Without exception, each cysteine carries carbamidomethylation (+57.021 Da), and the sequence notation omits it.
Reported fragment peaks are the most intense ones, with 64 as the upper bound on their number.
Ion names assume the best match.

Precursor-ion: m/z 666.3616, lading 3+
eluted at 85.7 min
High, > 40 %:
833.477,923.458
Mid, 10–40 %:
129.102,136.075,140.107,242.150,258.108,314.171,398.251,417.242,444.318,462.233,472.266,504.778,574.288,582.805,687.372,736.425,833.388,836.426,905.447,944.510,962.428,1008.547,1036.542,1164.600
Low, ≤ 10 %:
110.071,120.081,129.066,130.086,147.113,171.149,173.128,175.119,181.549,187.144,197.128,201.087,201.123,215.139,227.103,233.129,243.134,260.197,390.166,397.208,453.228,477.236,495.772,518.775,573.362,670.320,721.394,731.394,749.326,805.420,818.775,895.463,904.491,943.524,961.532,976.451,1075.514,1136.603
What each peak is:
129.102  y_1-H2O
130.086  y_1-NH3
136.075  imm. Y
147.113  y_1
173.128  internal-SI-CO
201.123  internal-SI
227.103  internal-PE
242.150  b_2
260.197  y_2
314.171  internal-EK[Propionyl]
390.166  internal-PYE
398.251  b_3
417.242  y_6^2+
444.318  y_3
453.228  b_8-H2O^2+
462.233  b_8^2+
472.266  y_7-H2O^2+
477.236  internal-YEK[Propionyl]
518.775  b_9^2+
573.362  y_4
574.288  b_10-NH3^2+
582.805  b_10^2+
687.372  internal-PYEK[Propionyl]I
721.394  b_6
736.425  y_5
833.477  y_6
836.426  b_7
895.463  a_8
905.447  b_8-H2O
923.458  b_8
943.524  y_7-H2O
944.510  y_7-NH3
961.532  y_7
1008.547  a_9
1036.542  b_9
1136.603  a_10
1164.600  b_10
Peptide candidates:
1) IQRPPEDSIQPYEK[Propionyl]IK [90%]
Formula: C90H145N23O28
Calculated mass: 1996.0629 Da
Error: +0.0 ppm
Bonds covered: 12 of 15
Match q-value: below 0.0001
Protein's organism: Homo sapiens
Neutral mass: 1996.063 Da

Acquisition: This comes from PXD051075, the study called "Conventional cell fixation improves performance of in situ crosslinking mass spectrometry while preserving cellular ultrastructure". Organisms in this study: Escherichia coli and Homo sapiens. Sample details: strain: A549; material: cells; treatment: no fixation; dose: 1 mM labeling reagent; time: 30 min labeling; medium: Ham's F-12K with 10% FBS. Cleavage enzyme: trypsin. Fragmentation was carried out by HCD, with Orbitrap Eclipse as the instrument.